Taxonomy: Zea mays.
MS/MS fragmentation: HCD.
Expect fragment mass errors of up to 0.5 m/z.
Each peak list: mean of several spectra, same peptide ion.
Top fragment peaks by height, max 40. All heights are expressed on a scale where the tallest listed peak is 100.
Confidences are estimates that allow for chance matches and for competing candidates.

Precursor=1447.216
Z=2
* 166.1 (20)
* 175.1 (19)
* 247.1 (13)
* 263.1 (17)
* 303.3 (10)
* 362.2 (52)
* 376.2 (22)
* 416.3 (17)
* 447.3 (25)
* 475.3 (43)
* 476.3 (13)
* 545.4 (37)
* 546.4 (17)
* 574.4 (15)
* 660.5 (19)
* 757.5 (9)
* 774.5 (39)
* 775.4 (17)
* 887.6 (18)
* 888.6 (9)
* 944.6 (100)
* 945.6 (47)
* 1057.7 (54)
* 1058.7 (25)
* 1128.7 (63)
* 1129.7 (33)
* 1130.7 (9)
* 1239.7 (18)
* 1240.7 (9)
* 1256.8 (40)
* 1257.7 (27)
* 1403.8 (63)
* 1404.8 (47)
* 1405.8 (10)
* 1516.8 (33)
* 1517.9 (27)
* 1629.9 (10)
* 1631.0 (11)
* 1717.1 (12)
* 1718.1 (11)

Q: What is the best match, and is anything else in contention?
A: VM(ox)DLVNSTGDESLLFQALGLNDELQR
Est. probability: 99%

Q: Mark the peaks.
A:
y1 175.1
b2 247.1
y2 303.3
b3 362.2
y3 416.3
a4 447.3
b4 475.3
b4 iso1 476.3
y4 545.4
b5 574.4
y5 or a6 660.5
b7-H2O or y6-NH3 757.5
y6 774.5
b7 775.4
y7 887.6
y7 iso1 888.6
y8 944.6
y8 iso1 945.6
y9 1057.7
y9 iso1 1058.7
y10 1128.7
y10 iso1 1129.7
y11-NH3 1239.7
y11-NH3 iso1 1240.7
y11 1256.8
y11 iso1 1257.7
y12 1403.8
y12 iso1 1404.8
y13 1516.8
y13 iso1 1517.9
y14 1629.9
y14 iso1 1631.0
y15 1717.1
y15 iso1 1718.1

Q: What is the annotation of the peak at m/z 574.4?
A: m/z 574.4 is identified as b5, representing the first 5 residues (VMDLV), charge 1+.

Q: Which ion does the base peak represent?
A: The peak at m/z 944.6 belongs to y8, i.e. the last 8 residues (GLNDELQR), charge 1+.

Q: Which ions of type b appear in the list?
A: b2, b3, b4, b5 and b7.